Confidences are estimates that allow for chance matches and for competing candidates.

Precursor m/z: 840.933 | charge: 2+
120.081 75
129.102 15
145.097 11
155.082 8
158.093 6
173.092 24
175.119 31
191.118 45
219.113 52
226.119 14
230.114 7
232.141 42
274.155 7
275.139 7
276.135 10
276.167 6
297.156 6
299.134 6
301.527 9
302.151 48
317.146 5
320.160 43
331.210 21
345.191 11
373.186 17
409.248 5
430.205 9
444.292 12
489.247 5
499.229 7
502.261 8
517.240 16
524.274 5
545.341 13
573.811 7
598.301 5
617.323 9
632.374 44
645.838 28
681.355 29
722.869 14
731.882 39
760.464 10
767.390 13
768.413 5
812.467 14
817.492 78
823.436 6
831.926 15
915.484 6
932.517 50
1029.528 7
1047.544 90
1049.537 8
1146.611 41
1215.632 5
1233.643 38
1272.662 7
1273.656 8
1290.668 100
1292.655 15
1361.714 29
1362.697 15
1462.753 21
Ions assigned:
- 120.081: Imm-F
- 145.097: int AT-CO
- 155.082: int AT-H2O
- 158.093: y1-NH3
- 173.092: int AT
- 175.119: y1
- 191.118: a2
- 219.113: b2
- 230.114: int TAG
- 232.141: y2
- 302.151: b3-H2O
- 317.146: int TAGS
- 320.160: b3
- 331.210: y3
- 373.186: b4-H2O
- 409.248: y8 2+
- 430.205: b5-H2O
- 444.292: y4
- 517.240: b6-H2O
- 524.274: y10 2+
- 545.341: y5
- 573.811: y11 2+
- 617.323: y12 2+
- 632.374: y6
- 645.838: y13 2+
- 681.355: y14 2+
- 722.869: y15-H2O 2+
- 731.882: y15 2+
- 760.464: y7
- 767.390: y16 2+
- 817.492: y8
- 831.926: precursor-H2O 2+
- 915.484: y9-NH3
- 932.517: y9
- 1029.528: y10-H2O
- 1047.544: y10
- 1146.611: y11
- 1215.632: y12-H2O
- 1233.643: y12
- 1272.662: y13-H2O
- 1273.656: y13-H2O isotope
- 1290.668: y13
- 1361.714: y14
- 1462.753: y15
Best hit: FATAGSVDDGKSTLVGR [0.99]
Modified residues: none; Share of listed intensity explained: 87%; Backbone bonds with an ion: 16 of 16; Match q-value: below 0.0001; Protein: sulfate adenylyltransferase (OGH68_29610, A0ABY6IEA2); Position in protein: 20-36; Species: Streptomyces peucetius; Precursor neutral mass: 1679.851 Da; Order not fixed by the main ion series: none

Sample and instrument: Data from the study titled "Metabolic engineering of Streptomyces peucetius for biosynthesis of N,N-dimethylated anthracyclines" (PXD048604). The sample material stems from Streptomyces peucetius subsp. caesius. The protease used was trypsin. Instrument: Q Exactive HF, HCD.